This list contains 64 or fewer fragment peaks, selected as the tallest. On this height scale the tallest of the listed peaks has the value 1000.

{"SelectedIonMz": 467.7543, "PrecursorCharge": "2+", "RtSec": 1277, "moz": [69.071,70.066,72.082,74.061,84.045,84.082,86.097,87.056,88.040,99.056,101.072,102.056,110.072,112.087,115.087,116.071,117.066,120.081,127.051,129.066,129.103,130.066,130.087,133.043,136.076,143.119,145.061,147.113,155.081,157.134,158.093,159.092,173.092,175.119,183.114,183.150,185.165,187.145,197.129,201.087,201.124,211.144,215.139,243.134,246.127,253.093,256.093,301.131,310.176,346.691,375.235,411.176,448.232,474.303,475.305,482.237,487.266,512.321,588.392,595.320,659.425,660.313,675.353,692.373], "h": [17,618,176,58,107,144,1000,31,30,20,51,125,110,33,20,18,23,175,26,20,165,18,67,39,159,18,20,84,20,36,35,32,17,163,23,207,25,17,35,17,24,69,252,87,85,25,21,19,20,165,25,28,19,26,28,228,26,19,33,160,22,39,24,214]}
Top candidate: LEPLGSYR
P(correct): 0.90
Other contenders: LEPEYRK, probability 0.10
More than one sequence is compatible with the scan.
Molecular formula: C42H67N11O13
Theoretical neutral mass: 933.4920 Da
Mass error: +2.2 ppm
Cleavages seen: 4 of 7
Source protein: Receptor-type tyrosine-protein phosphatase eta (Ptprj, Q64455)
Species: Mus musculus
Peaks accounted for under the best match: 175.119 -> y_1, 482.237 -> y_4, 595.320 -> y_5, 692.373 -> y_6, 346.691 -> y_6^2+, 243.134 -> b_2, 158.093 -> y_1-NH3, 675.353 -> y_6-NH3, 215.139 -> a_2, 117.066 -> int. GS-CO, 127.051 -> int. GS-H2O, 145.061 -> int. GS, 183.150 -> int. PL-CO, 211.144 -> int. PL, 70.066 -> P immonium, 84.045 -> E-H2O immonium, 86.097 -> L/I immonium, 102.056 -> E immonium, 112.087 -> R-NH3 immonium, 136.076 -> Y immonium

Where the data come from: Material from Mus musculus was analysed. Sample conditions: strain: GAN-KP gastric cancer cells; material: extracellular vesicles from conditioned medium. For digestion, trypsin was used. Measurements were performed with Q Exactive as the instrument.